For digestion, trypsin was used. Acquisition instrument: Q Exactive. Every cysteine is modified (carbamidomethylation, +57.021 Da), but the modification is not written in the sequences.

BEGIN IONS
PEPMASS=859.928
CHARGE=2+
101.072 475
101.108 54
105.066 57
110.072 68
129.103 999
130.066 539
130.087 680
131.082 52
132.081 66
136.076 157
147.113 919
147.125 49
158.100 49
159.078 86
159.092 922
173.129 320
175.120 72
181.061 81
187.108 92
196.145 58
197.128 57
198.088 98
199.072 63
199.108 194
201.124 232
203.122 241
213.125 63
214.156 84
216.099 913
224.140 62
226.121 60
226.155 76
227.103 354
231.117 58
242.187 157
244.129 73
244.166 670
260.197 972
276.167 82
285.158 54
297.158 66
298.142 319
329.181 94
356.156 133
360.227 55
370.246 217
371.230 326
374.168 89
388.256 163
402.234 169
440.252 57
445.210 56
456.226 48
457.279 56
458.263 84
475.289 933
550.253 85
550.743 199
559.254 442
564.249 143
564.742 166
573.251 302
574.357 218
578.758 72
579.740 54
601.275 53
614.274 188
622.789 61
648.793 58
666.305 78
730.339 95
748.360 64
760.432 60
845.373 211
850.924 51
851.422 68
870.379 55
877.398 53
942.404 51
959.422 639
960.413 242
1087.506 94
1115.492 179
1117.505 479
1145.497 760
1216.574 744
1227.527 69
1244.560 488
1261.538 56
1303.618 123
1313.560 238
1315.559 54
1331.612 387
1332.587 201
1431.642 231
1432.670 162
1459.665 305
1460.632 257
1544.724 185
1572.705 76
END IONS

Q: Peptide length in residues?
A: Peptide length = 15 residues.

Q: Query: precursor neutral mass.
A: In daltons, 1717.841, from (m/z − 1.00728) × 2.

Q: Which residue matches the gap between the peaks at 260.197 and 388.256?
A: Here the gap is 128.059, a match for glutamine (Q) with its residue mass of 128.059.

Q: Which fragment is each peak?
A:
147.113,y1 +K
260.197,y2 +L
388.256,y3 +Q
475.289,y4 +S
574.357,y5 +V
760.432,y6 +W
159.078,b2 +AS
374.168,b4 +NT
445.210,b5 +A
730.339,b7 +ER
845.373,b8 +D
959.422,b9 +N
1145.497,b10 +W
573.251,b10²⁺
1244.560,b11 +V
622.789,b11²⁺
1331.612,b12 +S
666.305,b12²⁺
1459.665,b13 +Q
129.103,y1-H2O
130.087,y1-NH3
242.187,y2-H2O
370.246,y3-H2O
371.230,y3-NH3
457.279,y4-H2O
458.263,y4-NH3
356.156,b4-H2O
942.404,b9-NH3
564.249,b10-H2O²⁺
564.742,b10-NH3²⁺
1227.527,b11-NH3
614.274,b11-NH3²⁺
131.082,a2
1117.505,a10
1216.574,a11
850.924,precursor-H2O²⁺
851.422,precursor-NH3²⁺
187.108,int VS
198.088,int NT-H2O
216.099,int NT
329.181,int SQL
101.072,imm. Q
101.108,imm. K
159.092,imm. W

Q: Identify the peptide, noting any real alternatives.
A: ASNTAERDNWVSQLK
Certainty: 99%
Could also be: n/a

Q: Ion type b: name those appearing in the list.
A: b2, b4, b5, b7, b8, b9, b10, b11, b12 and b13.